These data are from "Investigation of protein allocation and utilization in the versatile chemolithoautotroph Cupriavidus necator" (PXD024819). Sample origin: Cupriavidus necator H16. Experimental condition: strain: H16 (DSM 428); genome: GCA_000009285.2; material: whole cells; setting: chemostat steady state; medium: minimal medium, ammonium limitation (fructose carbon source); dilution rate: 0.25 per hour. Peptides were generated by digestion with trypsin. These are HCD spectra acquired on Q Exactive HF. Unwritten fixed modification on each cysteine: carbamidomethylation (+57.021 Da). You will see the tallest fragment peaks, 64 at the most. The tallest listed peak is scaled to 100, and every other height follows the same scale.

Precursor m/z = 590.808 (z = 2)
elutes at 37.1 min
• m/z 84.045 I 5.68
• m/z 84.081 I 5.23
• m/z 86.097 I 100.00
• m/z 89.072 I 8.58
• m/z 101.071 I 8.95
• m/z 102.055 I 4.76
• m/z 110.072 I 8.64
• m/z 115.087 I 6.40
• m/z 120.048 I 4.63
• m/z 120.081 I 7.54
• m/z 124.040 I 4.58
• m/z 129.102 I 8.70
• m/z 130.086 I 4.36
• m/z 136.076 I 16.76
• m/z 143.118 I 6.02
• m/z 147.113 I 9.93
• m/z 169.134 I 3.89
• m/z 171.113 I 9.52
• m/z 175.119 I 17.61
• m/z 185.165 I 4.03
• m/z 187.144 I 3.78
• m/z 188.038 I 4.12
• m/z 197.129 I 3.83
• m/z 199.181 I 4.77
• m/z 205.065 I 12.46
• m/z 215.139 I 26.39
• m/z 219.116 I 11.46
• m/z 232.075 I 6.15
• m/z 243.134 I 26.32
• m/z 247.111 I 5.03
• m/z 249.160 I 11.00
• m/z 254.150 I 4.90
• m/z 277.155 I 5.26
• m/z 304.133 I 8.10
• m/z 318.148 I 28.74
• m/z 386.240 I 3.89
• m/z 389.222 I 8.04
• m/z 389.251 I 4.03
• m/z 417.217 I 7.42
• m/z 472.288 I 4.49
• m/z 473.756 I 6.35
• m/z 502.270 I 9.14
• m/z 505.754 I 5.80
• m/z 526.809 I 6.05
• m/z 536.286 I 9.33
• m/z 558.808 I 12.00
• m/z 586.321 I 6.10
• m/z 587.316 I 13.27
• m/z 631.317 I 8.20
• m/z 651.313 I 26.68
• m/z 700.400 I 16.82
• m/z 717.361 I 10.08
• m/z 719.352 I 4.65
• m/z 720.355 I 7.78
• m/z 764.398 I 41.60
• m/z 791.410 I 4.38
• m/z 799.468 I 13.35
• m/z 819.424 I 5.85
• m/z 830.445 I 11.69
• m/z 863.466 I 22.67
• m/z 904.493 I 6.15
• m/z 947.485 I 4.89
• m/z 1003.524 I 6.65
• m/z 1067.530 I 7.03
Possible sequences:
1. LGM(ox)VLDM(ox)TLR, secure, 99%
Molecular formula: C49H89N13O16S2 | Calculated monoisotopic mass: 1179.5992 Da | Explained intensity: 63% | Bonds covered: 8 of 9 | Taxon: Cupriavidus necator | Order not shown by the fragments: T8-L9
What each peak is:
ion	m/z
y1	175.12
y3	389.25
y4	536.29
y5	651.31
y6	764.40
y7	863.47
y8++	505.75
y9	1067.53
b2	171.11
b3	318.15
b4	417.22
y4-CH4SO	472.29
y5-CH4SO	587.32
y6-CH4SO	700.40
y7-CH4SO	799.47
y8-CH4SO++	473.76
y9-CH4SO	1003.52
b3-CH4SO	254.15
a2	143.12
a4	389.22
p-CH4SO++	558.81
internal TL-CO	187.14
internal TL-H2O	197.13
internal GM(ox)	205.07
internal TL	215.14
internal M(ox)V-CO	219.12
internal M(ox)V	247.11
internal GM(ox)V	304.13
imm L/I	86.10